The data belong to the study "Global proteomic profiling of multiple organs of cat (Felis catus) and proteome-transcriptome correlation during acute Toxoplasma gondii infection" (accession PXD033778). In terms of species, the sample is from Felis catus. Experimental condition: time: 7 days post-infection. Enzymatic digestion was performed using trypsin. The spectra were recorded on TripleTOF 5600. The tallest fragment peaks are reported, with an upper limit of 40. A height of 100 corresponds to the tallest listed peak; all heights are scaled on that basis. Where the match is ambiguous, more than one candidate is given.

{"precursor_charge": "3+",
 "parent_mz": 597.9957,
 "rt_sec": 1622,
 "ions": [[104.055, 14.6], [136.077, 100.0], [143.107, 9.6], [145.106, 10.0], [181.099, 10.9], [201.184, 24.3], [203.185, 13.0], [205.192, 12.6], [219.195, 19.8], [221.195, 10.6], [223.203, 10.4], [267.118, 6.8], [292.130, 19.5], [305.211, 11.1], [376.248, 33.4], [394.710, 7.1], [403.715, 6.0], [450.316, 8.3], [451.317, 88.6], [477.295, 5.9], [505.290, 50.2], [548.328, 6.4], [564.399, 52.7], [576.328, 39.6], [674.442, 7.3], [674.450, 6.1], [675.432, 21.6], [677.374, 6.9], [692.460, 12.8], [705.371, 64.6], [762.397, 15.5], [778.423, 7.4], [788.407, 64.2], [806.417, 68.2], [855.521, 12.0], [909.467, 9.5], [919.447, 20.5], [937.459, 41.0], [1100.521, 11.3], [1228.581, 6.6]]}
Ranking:
1. [+304.2054]-AEAETMYQIK[+304.2054]: secure, 99%
Calculated monoisotopic mass: 1790.9698 Da; Precursor mass error: -2.5 ppm; Bonds covered: 9 of 9; Measured neutral mass: 1790.965 Da; Residues the ladder does not order: none
Annotation:
104.055 → imm M
136.077 → imm Y
292.130 → int YQ
305.211 → intact tag
376.248 → b1
451.317 → y1
477.295 → a2
505.290 → b2
548.328 → a3
564.399 → y2
576.328 → b3
674.450 → y3-18
675.432 → y3-17
677.374 → a4
692.460 → y3
705.371 → b4
778.423 → a5
788.407 → b5-18
806.417 → b5
855.521 → y4
909.467 → a6
919.447 → b6-18
937.459 → b6
1100.521 → b7
1228.581 → b8